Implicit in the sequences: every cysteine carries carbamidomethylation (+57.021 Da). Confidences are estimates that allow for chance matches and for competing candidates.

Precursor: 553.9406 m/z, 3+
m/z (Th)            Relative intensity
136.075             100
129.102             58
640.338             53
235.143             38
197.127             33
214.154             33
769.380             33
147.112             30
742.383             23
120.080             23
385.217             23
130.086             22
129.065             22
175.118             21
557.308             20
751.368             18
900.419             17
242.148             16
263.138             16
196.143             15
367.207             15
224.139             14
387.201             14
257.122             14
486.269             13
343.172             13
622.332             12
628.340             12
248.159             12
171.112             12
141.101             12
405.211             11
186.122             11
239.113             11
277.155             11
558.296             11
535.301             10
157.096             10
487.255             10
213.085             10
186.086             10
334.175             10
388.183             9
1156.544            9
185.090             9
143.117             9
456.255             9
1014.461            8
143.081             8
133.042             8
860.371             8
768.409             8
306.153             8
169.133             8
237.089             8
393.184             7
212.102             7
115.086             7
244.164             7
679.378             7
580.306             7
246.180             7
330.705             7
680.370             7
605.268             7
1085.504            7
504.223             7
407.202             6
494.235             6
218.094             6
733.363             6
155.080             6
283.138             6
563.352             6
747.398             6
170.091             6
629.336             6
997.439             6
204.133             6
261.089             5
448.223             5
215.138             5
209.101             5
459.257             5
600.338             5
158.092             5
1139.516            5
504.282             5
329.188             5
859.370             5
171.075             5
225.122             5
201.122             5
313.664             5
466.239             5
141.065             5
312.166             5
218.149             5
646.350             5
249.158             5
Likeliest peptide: QIYVAANMESPAHTK (90%)
Calculated monoisotopic mass: 1658.8086 Da | Bond coverage: 13 of 14 | Protein's organism: Aedes aegypti | Neutral mass: 1658.800 Da | Peptide ends: one end was not made by the enzyme
Ions assigned: [(115.086, "int. AA-CO"), (129.102, "y1-H2O"), (130.086, "y1-NH3"), (136.075, "imm. Y"), (143.081, "int. AA"), (143.117, "int. VA-CO"), (147.112, "y1"), (157.096, "int. SP-CO"), (158.092, "int. AN-CO"), (171.112, "int. VA"), (185.090, "int. SP"), (186.086, "int. AN"), (209.101, "int. AH"), (214.154, "a2"), (224.139, "b2-H2O"), (225.122, "b2-NH3"), (235.143, "int. YV-CO"), (239.113, "int. HT"), (242.148, "b2"), (248.159, "y2"), (257.122, "int. AAN"), (261.089, "int. ME"), (263.138, "int. YV"), (277.155, "y5^2+"), (306.153, "int. PAH"), (334.175, "int. YVA"), (367.207, "y3-H2O"), (385.217, "y3"), (387.201, "b3-H2O"), (388.183, "b3-NH3"), (393.184, "int. SPAH"), (405.211, "b3"), (407.202, "int. PAHT"), (456.255, "y4"), (486.269, "b4-H2O"), (487.255, "b4-NH3"), (504.282, "b4"), (535.301, "y5-H2O"), (557.308, "b5-H2O"), (558.296, "b5-NH3"), (622.332, "y6-H2O"), (628.340, "b6-H2O"), (640.338, "y6"), (646.350, "b6"), (742.383, "b7-H2O"), (751.368, "y7-H2O"), (769.380, "y7"), (900.419, "y8"), (997.439, "y9-NH3"), (1014.461, "y9"), (1085.504, "y10"), (1139.516, "y11-NH3"), (1156.544, "y11")]

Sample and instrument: Species listed for the study: Aedes aegypti and Dengue virus. Proteins were digested with trypsin.